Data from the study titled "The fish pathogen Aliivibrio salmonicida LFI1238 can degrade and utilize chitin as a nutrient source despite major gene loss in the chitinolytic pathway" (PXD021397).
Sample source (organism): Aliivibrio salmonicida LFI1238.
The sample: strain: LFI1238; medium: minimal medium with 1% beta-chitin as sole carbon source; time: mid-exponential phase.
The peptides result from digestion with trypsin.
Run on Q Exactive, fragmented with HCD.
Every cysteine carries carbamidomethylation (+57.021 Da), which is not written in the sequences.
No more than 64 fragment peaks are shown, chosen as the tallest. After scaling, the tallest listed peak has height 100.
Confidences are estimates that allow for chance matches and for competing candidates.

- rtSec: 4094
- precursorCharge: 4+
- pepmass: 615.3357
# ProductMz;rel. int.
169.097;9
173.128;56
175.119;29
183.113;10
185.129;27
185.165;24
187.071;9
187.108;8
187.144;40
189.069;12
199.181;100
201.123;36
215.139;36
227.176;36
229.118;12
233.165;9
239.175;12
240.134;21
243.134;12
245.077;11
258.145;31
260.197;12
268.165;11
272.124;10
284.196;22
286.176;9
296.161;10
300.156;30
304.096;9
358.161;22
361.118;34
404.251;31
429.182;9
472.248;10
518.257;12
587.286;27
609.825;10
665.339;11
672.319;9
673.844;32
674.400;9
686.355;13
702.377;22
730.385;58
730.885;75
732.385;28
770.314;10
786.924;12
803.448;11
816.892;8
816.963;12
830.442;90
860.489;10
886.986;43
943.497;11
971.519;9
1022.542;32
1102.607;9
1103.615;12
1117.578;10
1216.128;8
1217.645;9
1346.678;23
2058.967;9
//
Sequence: ILGMGDVLSLIEDLEKNVDKEK (almost certain, 99%)
PTMs: none | Calculated monoisotopic mass: 2457.3036 Da | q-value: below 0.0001 | Taxon: Aliivibrio salmonicida | Neutral mass: 2457.314 Da | Order not fixed by the main ion series: G5-D6, L14-E15, N17-D19, K20-K22
Peak labels:
int(LS-CO): 173.128
int(LS-H2O): 183.113
int(GM): 189.069
a2: 199.181
int(LS): 201.123
int(IE-CO): 215.139
b2: 227.176
int(DL): 229.118
int(IE): 243.134
int(ED): 245.077
y2-H2O: 258.145
int(GDV): 272.124
b3: 284.196
int(MGD): 304.096
int(IED): 358.161
int(GMGD): 361.118
y3: 404.251
b6: 587.286
y11^2: 673.844
b7: 686.355
y12^2: 730.385
y12^2+i: 730.885
y6: 732.385
y13^2: 786.924
y14^2: 830.442
y7: 860.489
y15^2: 886.986
y8-H2O: 971.519
y18^2: 1022.542
y9: 1102.607
y10: 1217.645
y11: 1346.678